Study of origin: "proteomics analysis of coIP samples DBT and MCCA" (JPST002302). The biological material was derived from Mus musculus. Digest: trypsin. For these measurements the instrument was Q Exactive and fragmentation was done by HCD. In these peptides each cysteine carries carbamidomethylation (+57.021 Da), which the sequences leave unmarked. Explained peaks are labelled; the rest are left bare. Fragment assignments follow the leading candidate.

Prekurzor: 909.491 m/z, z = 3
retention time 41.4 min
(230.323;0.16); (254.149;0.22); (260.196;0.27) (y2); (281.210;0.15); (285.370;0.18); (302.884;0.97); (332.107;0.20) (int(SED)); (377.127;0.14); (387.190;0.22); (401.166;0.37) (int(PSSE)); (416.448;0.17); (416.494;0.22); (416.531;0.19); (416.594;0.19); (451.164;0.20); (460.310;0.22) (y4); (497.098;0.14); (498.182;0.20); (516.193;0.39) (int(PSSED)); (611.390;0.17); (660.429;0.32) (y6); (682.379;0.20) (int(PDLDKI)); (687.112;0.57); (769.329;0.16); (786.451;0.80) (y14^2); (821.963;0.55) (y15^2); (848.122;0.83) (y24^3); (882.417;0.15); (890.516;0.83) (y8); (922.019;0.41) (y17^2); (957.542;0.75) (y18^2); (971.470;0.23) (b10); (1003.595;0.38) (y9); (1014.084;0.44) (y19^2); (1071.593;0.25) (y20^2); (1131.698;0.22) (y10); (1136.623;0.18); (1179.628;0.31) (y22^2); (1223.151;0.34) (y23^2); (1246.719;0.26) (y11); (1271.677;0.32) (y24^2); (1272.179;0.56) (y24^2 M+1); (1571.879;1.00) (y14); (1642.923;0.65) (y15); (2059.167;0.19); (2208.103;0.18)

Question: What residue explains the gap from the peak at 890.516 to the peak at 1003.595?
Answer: For a gap of 113.079, the match is leucine or isoleucine (L/I), with residue mass 113.084.

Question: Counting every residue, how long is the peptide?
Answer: It has 26 residues.

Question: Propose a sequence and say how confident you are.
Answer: {"ALPSSEDLASLAPDLDKITESLSLLK": "99%"}